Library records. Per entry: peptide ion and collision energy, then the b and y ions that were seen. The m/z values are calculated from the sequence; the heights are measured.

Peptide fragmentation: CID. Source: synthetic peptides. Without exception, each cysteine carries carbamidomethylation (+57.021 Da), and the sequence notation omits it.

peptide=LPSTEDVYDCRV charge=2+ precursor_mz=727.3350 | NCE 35
274.19 2 y2
298.18 3 b3
399.22 3 b4
434.22 72 y3
463.71 2 y7(2+)
528.27 10 b5
549.24 25 y4
578.75 2 y9(2+)
622.27 3 y10(2+)
643.29 15 b6
668.80 39 b11(2+)
670.79 100 y11(2+)
712.31 51 y5
742.36 5 b7
811.38 28 y6
905.43 7 b8
926.40 38 y7
1020.45 50 b9
1055.45 21 y8
1156.49 17 y9
1243.53 30 y10
1340.58 3 y11

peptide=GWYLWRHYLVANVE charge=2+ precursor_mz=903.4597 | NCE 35
361.17 1 y3
407.17 3 b3
432.21 4 y4
500.25 2 b7(2+)
520.26 1 b4
531.28 2 y5
581.78 9 b8(2+)
638.32 20 b9(2+)
644.36 4 y6
687.86 33 b10(2+)
700.38 4 y11(2+)
706.33 4 b5
723.38 30 b11(2+)
780.40 86 b12(2+)
781.91 22 y12(2+)
807.42 7 y7
829.93 100 b13(2+)
862.44 9 b6
944.48 3 y8
999.49 7 b7
1100.58 5 y9
1162.56 8 b8
1275.64 13 b9
1286.66 4 y10
1374.71 18 b10
1399.75 1 y11
1445.75 4 b11
1562.81 1 y12

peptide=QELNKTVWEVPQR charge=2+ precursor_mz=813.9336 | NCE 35
258.11 6 b2
303.18 1 y2
371.19 15 b3
400.23 99 y3
407.23 1 b7(2+)
485.24 6 b4
499.30 100 y4
500.27 25 b8(2+)
571.82 9 y9(2+)
613.33 6 b5
614.32 3 b10(2+)
628.34 32 y5
662.85 6 b11(2+)
685.38 37 y11(2+)
714.38 3 b6
749.90 12 y12(2+)
814.42 3 y6
913.49 47 y7
999.53 6 b8
1014.54 97 y8
1128.57 13 b9
1142.63 16 y9
1227.64 24 b10
1256.67 16 y10
1369.76 6 y11
1452.75 3 b12

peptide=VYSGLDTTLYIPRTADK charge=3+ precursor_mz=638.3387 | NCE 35
263.14 7 b2
350.17 1 b3
538.81 2 y9(2+)
687.38 1 y6
697.37 10 y12(2+)
753.91 3 y13(2+)
782.42 10 y14(2+)
826.44 100 b15(2+)
907.47 7 y16(2+)

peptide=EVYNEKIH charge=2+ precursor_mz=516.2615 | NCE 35
156.08 22 y1
229.12 11 b2
397.26 22 y3
402.21 100 y6(2+)
451.74 33 y7(2+)
526.30 11 y4
640.34 33 y5
803.40 78 y6
876.45 44 b7

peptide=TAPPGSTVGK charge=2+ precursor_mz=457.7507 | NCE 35
173.09 2 b2
371.71 100 y8(2+)
645.36 2 y7
742.41 9 y8